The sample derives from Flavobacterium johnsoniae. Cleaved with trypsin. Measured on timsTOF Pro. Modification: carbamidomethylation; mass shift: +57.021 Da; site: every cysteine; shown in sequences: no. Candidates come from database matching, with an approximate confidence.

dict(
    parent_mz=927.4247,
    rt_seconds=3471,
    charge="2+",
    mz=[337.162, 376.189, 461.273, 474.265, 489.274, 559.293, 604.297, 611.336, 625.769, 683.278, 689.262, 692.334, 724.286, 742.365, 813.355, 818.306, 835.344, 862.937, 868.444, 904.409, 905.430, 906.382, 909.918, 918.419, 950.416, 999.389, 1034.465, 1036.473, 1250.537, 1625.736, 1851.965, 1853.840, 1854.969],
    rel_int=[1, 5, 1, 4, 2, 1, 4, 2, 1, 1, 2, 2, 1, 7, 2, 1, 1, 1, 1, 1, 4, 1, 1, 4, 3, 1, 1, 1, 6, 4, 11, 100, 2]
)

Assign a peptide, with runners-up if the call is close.
LDFIDSEEYMHQAQK (very strong, 99%)

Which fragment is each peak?
y4: 474.265
y5: 611.336
y6: 742.365
y7: 905.430
y8: 1034.465
y10: 1250.537
y10++: 625.769
y11++: 683.278
y13: 1625.736
y13++: 813.355
b3: 376.189
b4: 489.274
b5: 604.297
a4: 461.273
p-H2O++: 918.419
p: 1853.840
HQA internal: 337.162